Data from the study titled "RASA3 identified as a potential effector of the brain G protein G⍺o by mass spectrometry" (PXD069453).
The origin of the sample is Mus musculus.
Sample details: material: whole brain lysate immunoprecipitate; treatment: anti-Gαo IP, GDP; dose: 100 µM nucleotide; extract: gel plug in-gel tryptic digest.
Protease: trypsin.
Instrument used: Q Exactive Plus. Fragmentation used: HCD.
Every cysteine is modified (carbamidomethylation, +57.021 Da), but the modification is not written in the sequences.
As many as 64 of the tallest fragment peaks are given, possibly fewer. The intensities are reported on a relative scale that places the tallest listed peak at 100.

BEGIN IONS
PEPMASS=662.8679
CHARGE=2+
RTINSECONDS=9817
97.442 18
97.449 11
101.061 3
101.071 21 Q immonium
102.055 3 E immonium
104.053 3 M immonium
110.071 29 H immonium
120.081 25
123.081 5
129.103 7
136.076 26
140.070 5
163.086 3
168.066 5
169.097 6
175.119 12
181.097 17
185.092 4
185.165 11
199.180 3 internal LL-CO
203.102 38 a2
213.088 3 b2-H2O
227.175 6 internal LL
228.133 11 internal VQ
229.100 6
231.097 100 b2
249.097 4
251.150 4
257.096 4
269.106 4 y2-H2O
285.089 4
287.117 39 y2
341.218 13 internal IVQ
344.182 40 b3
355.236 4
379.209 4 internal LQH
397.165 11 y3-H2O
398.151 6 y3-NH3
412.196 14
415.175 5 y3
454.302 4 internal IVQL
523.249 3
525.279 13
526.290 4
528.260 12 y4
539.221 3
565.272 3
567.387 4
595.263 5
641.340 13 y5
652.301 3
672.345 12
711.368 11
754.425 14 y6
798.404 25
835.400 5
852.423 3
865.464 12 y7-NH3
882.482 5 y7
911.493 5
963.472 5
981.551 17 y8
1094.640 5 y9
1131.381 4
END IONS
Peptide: TEIVQLLLQHM (prob. 99%)
PTMs: none
Molecular formula: C59H101N15O17S
Backbone bonds with an ion: 8 of 10
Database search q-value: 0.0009
Neutral mass: 1323.721 Da
Specificity: one end was not made by the enzyme
Residues whose order the peaks leave open: T1-E2, H10-M11